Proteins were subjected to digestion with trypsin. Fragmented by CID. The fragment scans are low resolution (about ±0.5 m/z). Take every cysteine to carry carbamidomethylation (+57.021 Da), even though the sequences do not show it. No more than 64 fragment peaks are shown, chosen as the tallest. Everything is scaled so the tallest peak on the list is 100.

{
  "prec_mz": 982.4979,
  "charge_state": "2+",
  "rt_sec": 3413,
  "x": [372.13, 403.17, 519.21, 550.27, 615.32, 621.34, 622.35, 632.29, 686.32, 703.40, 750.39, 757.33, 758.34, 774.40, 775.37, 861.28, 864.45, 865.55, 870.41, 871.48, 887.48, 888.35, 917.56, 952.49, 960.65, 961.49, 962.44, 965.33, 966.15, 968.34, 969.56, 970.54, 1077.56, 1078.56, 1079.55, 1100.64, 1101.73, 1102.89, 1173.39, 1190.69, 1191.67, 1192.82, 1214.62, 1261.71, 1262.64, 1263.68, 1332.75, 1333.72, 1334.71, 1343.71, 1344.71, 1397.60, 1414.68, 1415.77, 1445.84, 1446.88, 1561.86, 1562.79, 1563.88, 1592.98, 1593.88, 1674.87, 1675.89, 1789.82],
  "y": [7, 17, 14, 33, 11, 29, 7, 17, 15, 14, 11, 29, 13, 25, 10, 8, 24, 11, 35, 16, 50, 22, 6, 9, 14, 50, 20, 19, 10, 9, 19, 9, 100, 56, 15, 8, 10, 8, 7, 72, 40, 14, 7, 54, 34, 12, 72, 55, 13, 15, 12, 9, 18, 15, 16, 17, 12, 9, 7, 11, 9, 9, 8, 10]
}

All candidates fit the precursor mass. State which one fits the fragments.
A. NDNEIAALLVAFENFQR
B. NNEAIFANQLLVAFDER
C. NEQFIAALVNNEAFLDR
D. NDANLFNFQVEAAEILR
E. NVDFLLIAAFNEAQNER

The answer is NEQFIAALVNNEAFLDR, option C. b and y ions matched: 1 for A, 2 for B, 25 for C, 3 for D and 4 for E.

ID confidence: 99%
Peak assignments:
ion	m/z
y3	403.17
y4	550.27
y5	621.34
y6	750.39
y7	864.45
y9	1077.56
y10	1190.69
y11	1261.71
y12	1332.75
y13	1445.84
y14	1592.98
y15++	861.28
b3	372.13
b4	519.21
b5	632.29
b6	703.40
b7	774.40
b8	887.48
b10	1100.64
b11	1214.62
b12	1343.71
b13	1414.68
b14	1561.86
b15	1674.87
b16	1789.82
y8-NH3	961.49
b5-NH3	615.32
b6-NH3	686.32
b7-NH3	757.33
b8-NH3	870.41
b9-NH3	969.56
b13-NH3	1397.60
b7-NH3 iso1	758.34
b7 iso1	775.37
y7 iso1	865.55
b8-NH3 iso1	871.48
b8 iso1	888.35
y8-NH3 iso1	962.44
b9-NH3 iso1	970.54
y9 iso1	1078.56
y10 iso1	1191.67
y11 iso1	1262.64
y12 iso1	1333.72
b12 iso1	1344.71
b13 iso1	1415.77
y13 iso1	1446.88
b14 iso1	1562.79
y14 iso1	1593.88
b15 iso1	1675.89